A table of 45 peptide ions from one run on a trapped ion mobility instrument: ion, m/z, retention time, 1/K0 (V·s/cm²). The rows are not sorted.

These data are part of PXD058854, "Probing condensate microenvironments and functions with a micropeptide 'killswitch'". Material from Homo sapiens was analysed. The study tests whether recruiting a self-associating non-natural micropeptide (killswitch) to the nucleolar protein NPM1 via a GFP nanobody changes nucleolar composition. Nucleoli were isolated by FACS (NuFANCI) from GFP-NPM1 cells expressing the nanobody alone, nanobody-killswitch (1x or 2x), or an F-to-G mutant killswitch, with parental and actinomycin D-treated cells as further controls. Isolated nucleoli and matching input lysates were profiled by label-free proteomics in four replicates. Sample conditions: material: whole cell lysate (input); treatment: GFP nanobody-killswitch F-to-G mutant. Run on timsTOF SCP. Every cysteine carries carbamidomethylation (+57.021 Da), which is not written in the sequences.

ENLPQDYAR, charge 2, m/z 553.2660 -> 1/K0 0.880, RT 18.8 min
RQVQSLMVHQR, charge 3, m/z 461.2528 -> 1/K0 0.783, RT 14.8 min
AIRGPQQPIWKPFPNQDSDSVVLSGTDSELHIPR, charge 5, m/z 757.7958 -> 1/K0 1.033, RT 44.1 min
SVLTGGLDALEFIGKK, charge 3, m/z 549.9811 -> 1/K0 0.828, RT 50.4 min
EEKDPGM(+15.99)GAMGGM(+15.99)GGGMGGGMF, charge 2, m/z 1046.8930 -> 1/K0 1.180, RT 34.7 min
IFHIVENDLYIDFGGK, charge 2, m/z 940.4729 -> 1/K0 1.161, RT 48.2 min
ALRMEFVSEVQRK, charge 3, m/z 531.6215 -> 1/K0 0.836, RT 29.1 min
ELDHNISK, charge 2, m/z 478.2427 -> 1/K0 0.822, RT 11.6 min
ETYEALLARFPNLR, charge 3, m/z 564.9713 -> 1/K0 0.847, RT 46.8 min
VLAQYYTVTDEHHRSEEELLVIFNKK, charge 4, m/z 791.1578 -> 1/K0 1.009, RT 41.2 min
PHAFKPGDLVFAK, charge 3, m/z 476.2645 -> 1/K0 0.856, RT 31.5 min
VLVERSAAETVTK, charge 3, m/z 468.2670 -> 1/K0 0.748, RT 18.4 min
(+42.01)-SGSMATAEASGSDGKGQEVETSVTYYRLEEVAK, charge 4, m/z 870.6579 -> 1/K0 1.094, RT 38.4 min
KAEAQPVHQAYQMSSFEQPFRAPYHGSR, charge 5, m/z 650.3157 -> 1/K0 0.917, RT 31.0 min
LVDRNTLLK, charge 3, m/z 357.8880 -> 1/K0 0.685, RT 21.5 min
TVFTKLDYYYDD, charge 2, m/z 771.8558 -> 1/K0 1.027, RT 39.0 min
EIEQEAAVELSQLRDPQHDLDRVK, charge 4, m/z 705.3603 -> 1/K0 0.932, RT 40.1 min
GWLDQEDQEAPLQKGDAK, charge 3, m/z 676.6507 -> 1/K0 0.926, RT 30.1 min
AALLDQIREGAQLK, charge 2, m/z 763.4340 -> 1/K0 1.107, RT 37.9 min
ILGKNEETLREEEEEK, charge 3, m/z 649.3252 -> 1/K0 0.924, RT 17.9 min
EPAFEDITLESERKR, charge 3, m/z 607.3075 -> 1/K0 0.825, RT 30.2 min
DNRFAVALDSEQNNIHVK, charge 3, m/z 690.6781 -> 1/K0 0.969, RT 32.5 min
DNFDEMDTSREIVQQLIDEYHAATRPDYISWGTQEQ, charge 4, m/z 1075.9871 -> 1/K0 1.047, RT 61.7 min
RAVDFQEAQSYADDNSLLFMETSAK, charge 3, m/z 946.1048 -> 1/K0 1.026, RT 45.1 min
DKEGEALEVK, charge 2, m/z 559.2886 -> 1/K0 0.896, RT 15.4 min
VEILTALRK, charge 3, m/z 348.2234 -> 1/K0 0.685, RT 30.5 min
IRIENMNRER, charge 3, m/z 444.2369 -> 1/K0 0.758, RT 14.7 min
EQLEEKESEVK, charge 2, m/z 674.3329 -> 1/K0 0.983, RT 12.8 min
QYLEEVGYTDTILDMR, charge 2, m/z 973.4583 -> 1/K0 1.176, RT 47.8 min
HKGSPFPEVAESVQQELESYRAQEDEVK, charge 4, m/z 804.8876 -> 1/K0 1.036, RT 44.5 min
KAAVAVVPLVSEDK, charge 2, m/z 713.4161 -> 1/K0 1.007, RT 31.4 min
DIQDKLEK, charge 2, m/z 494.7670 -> 1/K0 0.857, RT 15.7 min
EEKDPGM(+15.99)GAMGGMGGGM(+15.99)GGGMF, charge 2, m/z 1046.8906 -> 1/K0 1.174, RT 34.7 min
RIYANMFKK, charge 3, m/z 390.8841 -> 1/K0 0.705, RT 19.2 min
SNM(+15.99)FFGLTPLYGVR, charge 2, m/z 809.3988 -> 1/K0 1.054, RT 51.0 min
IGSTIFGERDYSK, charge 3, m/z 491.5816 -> 1/K0 0.777, RT 26.8 min
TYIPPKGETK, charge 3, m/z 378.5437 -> 1/K0 0.751, RT 12.5 min
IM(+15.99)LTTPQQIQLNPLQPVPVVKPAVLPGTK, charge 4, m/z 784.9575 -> 1/K0 1.035, RT 52.7 min
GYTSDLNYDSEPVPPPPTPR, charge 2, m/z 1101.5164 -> 1/K0 1.206, RT 34.6 min
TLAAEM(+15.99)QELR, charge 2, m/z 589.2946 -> 1/K0 0.901, RT 32.8 min
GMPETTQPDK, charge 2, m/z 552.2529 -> 1/K0 0.857, RT 13.4 min
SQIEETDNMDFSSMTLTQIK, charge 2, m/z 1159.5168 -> 1/K0 1.269, RT 44.9 min
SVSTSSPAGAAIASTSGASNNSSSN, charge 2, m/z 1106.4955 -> 1/K0 1.278, RT 24.2 min
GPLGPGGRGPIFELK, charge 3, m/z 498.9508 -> 1/K0 0.782, RT 38.1 min
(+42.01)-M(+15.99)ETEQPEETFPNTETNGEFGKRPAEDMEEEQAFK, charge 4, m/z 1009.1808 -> 1/K0 1.082, RT 36.5 min